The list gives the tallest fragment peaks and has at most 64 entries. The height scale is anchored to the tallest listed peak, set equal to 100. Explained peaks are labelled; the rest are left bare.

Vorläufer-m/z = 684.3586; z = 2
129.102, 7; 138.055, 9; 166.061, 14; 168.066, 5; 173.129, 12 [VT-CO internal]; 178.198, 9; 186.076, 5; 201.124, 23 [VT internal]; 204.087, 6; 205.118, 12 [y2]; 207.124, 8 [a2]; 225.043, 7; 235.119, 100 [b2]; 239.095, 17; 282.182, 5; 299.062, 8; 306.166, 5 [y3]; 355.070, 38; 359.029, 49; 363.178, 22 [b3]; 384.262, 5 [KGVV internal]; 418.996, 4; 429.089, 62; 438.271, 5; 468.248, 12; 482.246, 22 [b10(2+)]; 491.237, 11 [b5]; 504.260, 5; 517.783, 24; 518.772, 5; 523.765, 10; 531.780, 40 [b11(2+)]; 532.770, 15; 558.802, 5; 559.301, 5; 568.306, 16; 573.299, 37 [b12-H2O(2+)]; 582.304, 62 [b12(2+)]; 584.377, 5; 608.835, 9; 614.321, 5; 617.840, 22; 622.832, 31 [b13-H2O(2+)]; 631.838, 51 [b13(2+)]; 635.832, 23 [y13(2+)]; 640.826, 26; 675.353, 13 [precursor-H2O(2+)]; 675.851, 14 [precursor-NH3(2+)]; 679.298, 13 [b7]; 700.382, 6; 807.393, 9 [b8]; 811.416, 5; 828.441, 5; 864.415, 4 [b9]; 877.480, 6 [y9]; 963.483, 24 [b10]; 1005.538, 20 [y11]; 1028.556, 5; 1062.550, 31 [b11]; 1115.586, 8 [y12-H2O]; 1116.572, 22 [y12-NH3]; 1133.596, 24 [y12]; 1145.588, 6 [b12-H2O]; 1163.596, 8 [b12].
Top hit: PHQGAGMKGVVTVS
Estimated probability: 0.99
Mods: none
Mass error: -0.1 ppm
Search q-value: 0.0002
Protein's organism: Physcomitrium patens
Precursor neutral mass: 1366.703 Da
Order not fixed by the main ion series: G4-A5, G6-M7

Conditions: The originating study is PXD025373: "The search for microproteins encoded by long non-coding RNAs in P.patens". This one is from Physcomitrium patens. Recorded for this sample: material: gametophore; extract: endogenous peptides. The spectra come from peptides that were not subjected to protease digestion. Instrument: Q Exactive HF; fragmentation: HCD.